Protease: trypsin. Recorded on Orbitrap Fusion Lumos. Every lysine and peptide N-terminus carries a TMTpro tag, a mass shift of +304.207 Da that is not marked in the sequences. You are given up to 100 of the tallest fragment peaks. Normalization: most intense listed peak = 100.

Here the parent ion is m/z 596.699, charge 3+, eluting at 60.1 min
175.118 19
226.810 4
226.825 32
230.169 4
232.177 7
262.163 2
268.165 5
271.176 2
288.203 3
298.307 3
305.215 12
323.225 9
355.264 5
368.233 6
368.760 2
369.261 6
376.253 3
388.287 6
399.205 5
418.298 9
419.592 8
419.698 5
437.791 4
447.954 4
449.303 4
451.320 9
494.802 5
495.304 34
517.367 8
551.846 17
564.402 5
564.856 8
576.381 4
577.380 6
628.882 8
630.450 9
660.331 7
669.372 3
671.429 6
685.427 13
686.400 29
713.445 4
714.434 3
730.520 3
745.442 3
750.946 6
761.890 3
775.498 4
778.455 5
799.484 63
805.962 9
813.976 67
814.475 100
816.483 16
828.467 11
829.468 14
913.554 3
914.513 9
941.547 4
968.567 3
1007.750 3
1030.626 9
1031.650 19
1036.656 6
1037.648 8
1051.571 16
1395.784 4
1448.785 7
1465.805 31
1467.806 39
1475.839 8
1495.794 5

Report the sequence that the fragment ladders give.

The precursor at m/z 596.699, charge 3+, has a neutral mass of 1787.075 Da.

y series from the C-terminal end, starting value H2O + H+ (19.018):
y1 175.118: +156.100 = R
y2 288.203: +113.085 = L/I
y 686.400: +398.197 = a gap (residues unknown)
y 799.484: +113.084 = L/I
y 914.513: +115.029 = D
y 1051.571: +137.058 = H
Delta (MH+ - last y): 736.51 = K(+304.21) with the terminal +304.21

These singly charged ions give only part of the sequence: KHDL{398.197}LR. Each L may be isoleucine.

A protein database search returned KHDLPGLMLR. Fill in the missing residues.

- PGLM: calculated 398.199, observed 398.197
The peptide's calculated mass is 1787.074 Da.

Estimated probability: 0.99
Labelled peaks: y1 175.118, int LPG 268.165, y2-NH3 271.176, y2 288.203, tag ion 305.215, b1²⁺ 369.261, int PGLM 399.205, b2²⁺ 437.791, b3²⁺ 495.304, b4²⁺ 551.846, b6²⁺ 628.882, y6-NH3 669.372, b7²⁺ 685.427, y6 686.400, b8²⁺ 750.946, y7 799.484, y8 914.513, y9 1051.571